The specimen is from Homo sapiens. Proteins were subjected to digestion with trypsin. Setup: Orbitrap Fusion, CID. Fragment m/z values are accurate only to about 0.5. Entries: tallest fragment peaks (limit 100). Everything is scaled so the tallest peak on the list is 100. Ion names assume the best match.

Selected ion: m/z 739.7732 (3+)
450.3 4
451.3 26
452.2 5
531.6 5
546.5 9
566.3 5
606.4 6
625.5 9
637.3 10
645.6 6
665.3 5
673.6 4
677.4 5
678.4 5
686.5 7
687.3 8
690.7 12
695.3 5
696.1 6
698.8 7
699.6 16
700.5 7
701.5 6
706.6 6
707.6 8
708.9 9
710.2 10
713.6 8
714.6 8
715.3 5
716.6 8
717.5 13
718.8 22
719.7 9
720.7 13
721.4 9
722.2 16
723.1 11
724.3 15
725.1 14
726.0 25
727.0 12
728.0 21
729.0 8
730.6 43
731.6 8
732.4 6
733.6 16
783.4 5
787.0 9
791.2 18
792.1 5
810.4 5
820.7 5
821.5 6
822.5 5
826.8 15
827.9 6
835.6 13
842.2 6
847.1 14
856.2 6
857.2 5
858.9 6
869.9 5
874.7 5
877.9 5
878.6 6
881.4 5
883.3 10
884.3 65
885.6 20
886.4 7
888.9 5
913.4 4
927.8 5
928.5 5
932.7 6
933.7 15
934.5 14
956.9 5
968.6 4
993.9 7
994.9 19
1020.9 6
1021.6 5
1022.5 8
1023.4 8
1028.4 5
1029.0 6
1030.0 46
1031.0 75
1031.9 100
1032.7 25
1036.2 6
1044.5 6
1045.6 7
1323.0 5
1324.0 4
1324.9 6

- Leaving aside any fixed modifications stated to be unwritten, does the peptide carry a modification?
  Yes, list a TMTpro tag on the N-terminus and a TMTpro tag on K15.

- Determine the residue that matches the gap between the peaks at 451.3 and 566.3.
  Delta = 115.0; match: aspartate (D) (residue mass 115.0).

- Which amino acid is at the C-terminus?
  Lysine, i.e. K.

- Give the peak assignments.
  y1 (451.3); y2 (566.3); y3 (637.3); y5 (821.5); y6 (968.6); b9^2 (625.5); b12^2 (791.2); b13^2 (826.8); b14^2 (884.3); y1 13C (452.2)

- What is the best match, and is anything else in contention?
  [+304.2071]-SLGTRPPHVFAIADK[+304.2071]
Confidence: 0.95

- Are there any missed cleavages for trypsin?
  It has none.

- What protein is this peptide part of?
  Unconventional myosin-VI (MYO6, Q9UM54), residues 119 to 133.

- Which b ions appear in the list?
  b9, b12, b13 and b14.